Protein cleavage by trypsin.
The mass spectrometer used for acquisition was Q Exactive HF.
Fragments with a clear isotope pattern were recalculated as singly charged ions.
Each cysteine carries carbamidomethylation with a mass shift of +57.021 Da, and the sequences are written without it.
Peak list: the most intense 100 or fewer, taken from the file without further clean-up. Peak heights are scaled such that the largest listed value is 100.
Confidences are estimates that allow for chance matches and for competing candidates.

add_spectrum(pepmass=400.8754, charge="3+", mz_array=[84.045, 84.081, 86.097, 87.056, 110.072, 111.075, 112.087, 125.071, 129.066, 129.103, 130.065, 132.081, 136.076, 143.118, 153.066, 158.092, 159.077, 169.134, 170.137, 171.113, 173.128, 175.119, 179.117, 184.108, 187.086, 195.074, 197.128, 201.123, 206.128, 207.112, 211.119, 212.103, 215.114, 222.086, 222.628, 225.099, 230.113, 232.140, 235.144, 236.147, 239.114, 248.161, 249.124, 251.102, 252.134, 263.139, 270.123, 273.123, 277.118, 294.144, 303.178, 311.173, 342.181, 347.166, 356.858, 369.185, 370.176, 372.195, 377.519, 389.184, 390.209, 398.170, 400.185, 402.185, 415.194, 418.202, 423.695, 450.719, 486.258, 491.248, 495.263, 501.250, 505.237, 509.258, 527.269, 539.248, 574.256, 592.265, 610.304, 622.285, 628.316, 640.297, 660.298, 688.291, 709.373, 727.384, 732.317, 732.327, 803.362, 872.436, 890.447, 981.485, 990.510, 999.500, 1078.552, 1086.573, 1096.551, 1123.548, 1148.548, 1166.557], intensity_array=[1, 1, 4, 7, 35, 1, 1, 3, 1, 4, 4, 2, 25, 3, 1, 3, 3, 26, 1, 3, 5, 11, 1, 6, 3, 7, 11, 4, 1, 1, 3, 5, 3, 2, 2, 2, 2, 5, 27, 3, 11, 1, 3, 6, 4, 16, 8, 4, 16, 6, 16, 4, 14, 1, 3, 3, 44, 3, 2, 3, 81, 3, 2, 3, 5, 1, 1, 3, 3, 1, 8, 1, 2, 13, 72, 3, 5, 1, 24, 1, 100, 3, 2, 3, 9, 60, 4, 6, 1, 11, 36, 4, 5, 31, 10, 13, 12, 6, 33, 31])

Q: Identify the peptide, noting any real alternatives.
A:
* NPVYVTHSAGR: 0.99

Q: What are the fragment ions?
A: 87.056: a1+, 110.072: Imm-H, 111.075: Imm-H isotope, 112.087: Imm-R-NH3, 129.066: internal AG, 136.076: Imm-Y, 158.092: y1-NH3+, 159.077: internal SA, 169.134: internal PV-CO, 170.137: internal PV-CO isotope, 173.128: internal VT-CO, 175.119: y1+, 184.108: a2+, 195.074: b2-NH3+, 197.128: internal PV, 201.123: internal VT, 211.119: internal TH-CO, 212.103: b2+, 215.114: y2-NH3+, 225.099: internal HS, 232.140: y2+, 235.144: internal VY-CO, 236.147: internal VY-CO isotope, 239.114: internal TH, 263.139: internal VY, 294.144: b3-NH3+, 303.178: y3+, 311.173: b3+, 372.195: y4-H2O+, 390.209: y4+, 486.258: y9-H2O++, 495.263: y9++, 501.250: internal YVTH, 505.237: b10-NH3++, 509.258: y5-H2O+, 527.269: y5+, 610.304: y6-H2O+, 628.316: y6+, 709.373: y7-H2O+, 727.384: y7+, 872.436: y8-H2O+, 890.447: y8+, 1086.573: y10+